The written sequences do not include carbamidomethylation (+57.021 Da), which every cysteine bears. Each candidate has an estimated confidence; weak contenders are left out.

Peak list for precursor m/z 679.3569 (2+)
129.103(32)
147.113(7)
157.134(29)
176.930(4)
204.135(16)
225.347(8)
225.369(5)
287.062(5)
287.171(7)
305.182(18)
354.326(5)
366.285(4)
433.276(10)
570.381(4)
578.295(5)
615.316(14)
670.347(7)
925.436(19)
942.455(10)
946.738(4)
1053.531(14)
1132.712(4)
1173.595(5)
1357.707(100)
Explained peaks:
147.113,y1 +K
204.135,y2 +G
305.182,y3 +T
433.276,y4 +K
1173.595,y10
925.436,b8
1053.531,b9 +K
129.103,y1-18
287.171,y3-18
578.295,y10-18^2
157.134,a2
670.347,parent-18^2
1357.707,parent
Matches:
#1 AIPRDEQDKTGK [good]
Monoisotopic mass: 1356.6997 Da
Bond coverage: 5 of 11
Residues whose order the peaks leave open: A1-I2, P3-D8

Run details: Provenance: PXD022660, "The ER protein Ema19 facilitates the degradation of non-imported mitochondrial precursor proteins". Species in the dataset: Chlamydomonas reinhardtii and Saccharomyces cerevisiae. The peptides come from proteins digested with trypsin. These spectra were measured on Q Exactive HF. Fragment peaks have been charge-reduced to 1+ wherever their charge could be determined.